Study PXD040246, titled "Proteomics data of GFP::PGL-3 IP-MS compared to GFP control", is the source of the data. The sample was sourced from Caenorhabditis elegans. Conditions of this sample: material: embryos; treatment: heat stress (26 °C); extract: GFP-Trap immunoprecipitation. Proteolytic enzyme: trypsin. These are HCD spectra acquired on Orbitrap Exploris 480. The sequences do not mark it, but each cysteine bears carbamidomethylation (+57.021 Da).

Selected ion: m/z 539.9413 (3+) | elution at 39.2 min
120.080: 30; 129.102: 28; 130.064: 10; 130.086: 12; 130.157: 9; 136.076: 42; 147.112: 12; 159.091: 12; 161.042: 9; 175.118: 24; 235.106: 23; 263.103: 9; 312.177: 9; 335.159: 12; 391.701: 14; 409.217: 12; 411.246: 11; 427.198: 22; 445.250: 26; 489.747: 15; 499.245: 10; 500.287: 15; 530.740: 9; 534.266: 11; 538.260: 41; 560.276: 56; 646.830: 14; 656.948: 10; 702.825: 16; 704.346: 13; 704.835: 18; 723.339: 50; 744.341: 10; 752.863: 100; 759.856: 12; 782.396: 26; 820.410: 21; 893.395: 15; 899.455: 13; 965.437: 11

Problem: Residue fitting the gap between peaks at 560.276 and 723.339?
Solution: The peaks are 163.063 apart, matching tyrosine (Y) with residue mass 163.063.

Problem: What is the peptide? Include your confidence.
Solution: LPDRWNIYDNVGR
Chance of being right: 99%

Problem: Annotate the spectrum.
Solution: y1 175.118; y4 445.250; y5 560.276; y6 723.339; y10++ 646.830; y11++ 704.346; y12++ 752.863; b6 782.396; b6++ 391.701; p-NH3+++ 534.266; imm(Y) 136.076; imm(W) 159.091

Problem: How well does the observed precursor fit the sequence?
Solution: Compared with the calculated m/z (539.9426), the error amounts to -2.4 ppm.

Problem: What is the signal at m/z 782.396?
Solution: m/z 782.396 corresponds to b6, i.e. the first 6 residues (LPDRWN), charge 1+.

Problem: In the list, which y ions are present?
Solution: y1, y4, y5, y6, y10, y11 and y12.

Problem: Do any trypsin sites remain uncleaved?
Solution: 1, after R4.